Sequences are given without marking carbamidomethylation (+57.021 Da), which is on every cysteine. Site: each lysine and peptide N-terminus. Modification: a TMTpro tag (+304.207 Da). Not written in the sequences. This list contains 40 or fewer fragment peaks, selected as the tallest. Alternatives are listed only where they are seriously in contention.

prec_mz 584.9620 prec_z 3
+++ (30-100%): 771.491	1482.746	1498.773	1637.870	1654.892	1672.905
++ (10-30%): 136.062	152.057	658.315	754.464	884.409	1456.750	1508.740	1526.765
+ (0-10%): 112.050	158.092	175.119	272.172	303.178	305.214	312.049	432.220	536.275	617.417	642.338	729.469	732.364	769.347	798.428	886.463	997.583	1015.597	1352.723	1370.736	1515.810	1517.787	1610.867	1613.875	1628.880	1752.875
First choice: RRAT(+79.97)PEPEEAGR
ID confidence: very strong, 99%
Competing matches: none in contention
Chemical formula: C63[13C]7H119N22[15N]2O26P; Precursor error: +0.1 ppm; Backbone bonds with an ion: 6 of 11; Observed mass: 1751.864 Da; Order taken from the database: R1-R2, A3-T4, P5-E6, P7-E8, A10-G11
Fragment assignments:
m/z 175.12: y1
m/z 303.18: y3
m/z 432.22: y4
m/z 658.32: y6
m/z 884.41: y8
m/z 617.42: b2
m/z 158.09: y1-17
m/z 769.35: y7-18
m/z 771.49: b4-98
m/z 997.58: b6-98
m/z 1352.72: b9-98
m/z 1752.88: precursor
m/z 305.21: tag ion

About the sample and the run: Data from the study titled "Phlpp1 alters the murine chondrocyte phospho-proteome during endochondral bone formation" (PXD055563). This sample is of Mus musculus origin. The sample: material: chondrocytes; extract: phosphopeptide enriched (Fe-NTA); fraction: 06. Enzymatic digestion was performed using trypsin. The instrument was Orbitrap Fusion Lumos.